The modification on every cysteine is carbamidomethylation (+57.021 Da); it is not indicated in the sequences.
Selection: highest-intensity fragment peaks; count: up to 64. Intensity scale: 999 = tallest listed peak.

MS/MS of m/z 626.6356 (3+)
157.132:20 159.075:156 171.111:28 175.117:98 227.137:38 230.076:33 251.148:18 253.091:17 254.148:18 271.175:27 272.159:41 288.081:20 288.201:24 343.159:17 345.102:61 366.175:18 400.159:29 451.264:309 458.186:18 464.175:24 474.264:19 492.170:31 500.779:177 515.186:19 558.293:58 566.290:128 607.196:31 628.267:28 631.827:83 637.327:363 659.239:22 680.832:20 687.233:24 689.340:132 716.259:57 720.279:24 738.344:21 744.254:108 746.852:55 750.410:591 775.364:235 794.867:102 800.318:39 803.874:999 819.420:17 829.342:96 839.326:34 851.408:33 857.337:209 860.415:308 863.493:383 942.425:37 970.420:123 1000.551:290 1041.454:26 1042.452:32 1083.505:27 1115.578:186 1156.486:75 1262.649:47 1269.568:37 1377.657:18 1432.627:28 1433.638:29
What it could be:
1. SALGGDDFDHLLADYIR, 0.99
PTMs: none
Elemental formula: C83H124N22O28
Intensity explained: 80%
Bonds covered: 15 of 16
Measured neutral mass: 1876.885 Da
Assigned peaks: y1 = 175.117; y2 = 288.201; y3 = 451.264; y4 = 566.290; y5 = 637.327; y6 = 750.410; y7 = 863.493; y8 = 1000.551; y8++ = 500.779; y9 = 1115.578; y9++ = 558.293; y10 = 1262.649; y10++ = 631.827; y11++ = 689.340; y12++ = 746.852; y13++ = 775.364; y14++ = 803.874; y15++ = 860.415; b2 = 159.075; b3 = 272.159; y2-NH3 = 271.175; y11-NH3++ = 680.832; y12-NH3++ = 738.344; y14-H2O++ = 794.867; y15-H2O++ = 851.408; b3-H2O = 254.148; int LG = 171.111; int GGD = 230.076; int HL = 251.148; int DH = 253.091; int GDD = 288.081; int LGGD = 343.159; int GGDD = 345.102; int DHL = 366.175; int FDH = 400.159; int DFDH = 515.186

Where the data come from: Proteins were subjected to digestion with trypsin. Acquired on Orbitrap Fusion Lumos with HCD.